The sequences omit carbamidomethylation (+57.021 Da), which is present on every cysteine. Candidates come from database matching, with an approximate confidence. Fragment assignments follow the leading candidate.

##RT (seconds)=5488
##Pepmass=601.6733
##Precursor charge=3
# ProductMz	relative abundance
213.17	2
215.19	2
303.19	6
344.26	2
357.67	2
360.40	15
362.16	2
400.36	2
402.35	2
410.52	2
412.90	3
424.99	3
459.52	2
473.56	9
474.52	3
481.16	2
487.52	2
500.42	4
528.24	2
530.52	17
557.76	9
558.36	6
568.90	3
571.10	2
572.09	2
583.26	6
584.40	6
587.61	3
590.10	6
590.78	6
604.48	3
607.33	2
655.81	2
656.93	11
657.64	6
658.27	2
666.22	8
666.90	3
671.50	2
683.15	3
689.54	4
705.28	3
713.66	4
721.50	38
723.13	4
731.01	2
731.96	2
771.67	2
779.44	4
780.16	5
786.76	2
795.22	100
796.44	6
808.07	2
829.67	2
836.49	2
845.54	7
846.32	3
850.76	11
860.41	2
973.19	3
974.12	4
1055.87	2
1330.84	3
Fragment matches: {"y3": 303.19, "y4": 360.40, "y5": 473.56, "y8": 829.67, "y10^2": 500.42, "y11^2": 557.76, "y14^2": 721.50, "y15^2": 795.22, "y15^3": 530.52, "y16^2": 845.54, "b6": 689.54, "b12": 1330.84, "b12^2": 666.22, "y6-H2O": 584.40, "b3-H2O": 344.26, "y13^2 or b12-H2O^2": 656.93, "y5 iso1": 474.52}
Peptide: LTFEVVDAVVKEIGAGR - 99%
Formula: C81H135N21O25
Error: +2.4 ppm

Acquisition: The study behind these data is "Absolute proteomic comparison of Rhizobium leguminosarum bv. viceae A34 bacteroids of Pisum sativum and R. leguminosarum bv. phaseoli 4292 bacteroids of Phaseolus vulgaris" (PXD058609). Recorded for this sample: material: root nodule bacteroids. Digested with trypsin. Instrument: LTQ Orbitrap; fragmentation: CID. MS2 resolution: low (0.5 m/z tolerance).